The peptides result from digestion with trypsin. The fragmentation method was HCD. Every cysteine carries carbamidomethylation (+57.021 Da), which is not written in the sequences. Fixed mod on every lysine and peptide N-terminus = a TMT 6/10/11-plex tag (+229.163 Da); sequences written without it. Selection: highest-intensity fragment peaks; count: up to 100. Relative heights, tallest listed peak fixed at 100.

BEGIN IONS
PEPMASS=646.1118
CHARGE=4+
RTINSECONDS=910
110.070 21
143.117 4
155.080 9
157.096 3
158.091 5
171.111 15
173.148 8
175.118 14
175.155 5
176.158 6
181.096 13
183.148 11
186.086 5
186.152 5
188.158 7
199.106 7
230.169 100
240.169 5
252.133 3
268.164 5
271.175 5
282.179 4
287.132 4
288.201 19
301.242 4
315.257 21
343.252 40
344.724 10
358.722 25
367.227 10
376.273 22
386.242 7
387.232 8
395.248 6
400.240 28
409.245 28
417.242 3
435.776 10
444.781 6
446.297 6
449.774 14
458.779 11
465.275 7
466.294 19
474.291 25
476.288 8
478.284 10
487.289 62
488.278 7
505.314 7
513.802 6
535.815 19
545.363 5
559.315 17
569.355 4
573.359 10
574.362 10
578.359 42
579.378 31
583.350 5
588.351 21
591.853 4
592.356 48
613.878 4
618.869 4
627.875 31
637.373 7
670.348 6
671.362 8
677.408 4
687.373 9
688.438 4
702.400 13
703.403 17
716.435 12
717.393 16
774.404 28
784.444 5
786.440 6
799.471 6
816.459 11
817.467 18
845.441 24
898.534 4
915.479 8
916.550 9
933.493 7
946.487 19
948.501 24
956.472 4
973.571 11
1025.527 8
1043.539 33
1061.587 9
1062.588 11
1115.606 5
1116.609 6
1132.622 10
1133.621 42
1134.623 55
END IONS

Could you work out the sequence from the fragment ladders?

The precursor m/z of 646.1118 at charge 4+ translates to a neutral mass of 2580.418 Da.

y series, C-terminal end first, starting from the mass of water plus a proton (19.018):
y1 175.118: +156.100 = R
y2 288.201: +113.083 = L/I
y3 417.242: +129.041 = E
y4 488.278: +71.036 = A
y5 559.315: +71.037 = A
y6 687.373: +128.058 = Q
y7 774.404: +87.031 = S
y8 845.441: +71.037 = A
y9 946.487: +101.046 = T
y10 1043.539: +97.052 = P
The gap from the last y ion to the whole peptide (MH+) is 1537.89, which corresponds to a gap (residues unknown)

b fragments, read from the N-terminus, starting with one proton (1.007):
b1 367.227: +366.220 = H with the terminal +229.16
b2 466.294: +99.067 = V
b3 579.378: +113.084 = L/I
b4 716.435: +137.057 = H
b6 916.550: +200.115 = a gap that may be L/I + S, or T + V (this step gives no order)
b7 973.571: +57.021 = G

b 973.571 plus y 1043.539 differs from the neutral mass plus two protons by 565.32 = a gap (residues unknown)

So far the sequence reads HVLH[200.115 Da]G[565.32 Da]PTASQAAELR, with masses in place of the unread parts. Read L as L or I.

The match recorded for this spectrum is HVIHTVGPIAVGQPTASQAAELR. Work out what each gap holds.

- TV: calculated 200.116, observed 200.115
- PIAVGQ: calculated 565.322, observed 565.32
Calculated mass 2580.434 Da; observed 2580.418 Da.

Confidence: 99%
Marked peaks: 175.118 = y1, 288.201 = y2, 417.242 = y3, 488.278 = y4, 559.315 = y5, 687.373 = y6, 774.404 = y7, 845.441 = y8, 946.487 = y9, 1043.539 = y10, 933.493 = y19++, 367.227 = b1, 466.294 = b2, 579.378 = b3, 716.435 = b4, 358.722 = b4++, 409.245 = b5++, 916.550 = b6, 458.779 = b6++, 973.571 = b7, 487.289 = b7++, 535.815 = b8++, 592.356 = b9++, 627.875 = b10++, 677.408 = b11++, 158.091 = y1-NH3, 271.175 = y2-NH3, 670.348 = y6-NH3, 1025.527 = y10-H2O, 799.471 = b5-H2O, 400.240 = b5-H2O++, 898.534 = b6-H2O, 449.774 = b6-H2O++, 478.284 = b7-H2O++, 583.350 = b9-H2O++, 618.869 = b10-H2O++, 688.438 = a4, 143.117 = internal AV-CO, 155.080 = internal GP, 157.096 = internal VG, 171.111 = internal AV, 181.096 = internal PT-H2O, 186.086 = internal GQ, 199.106 = internal PT, 268.164 = internal GPI, 282.179 = internal PIA, 287.132 = internal ASQ, 110.070 = H immonium, 230.169 = whole tag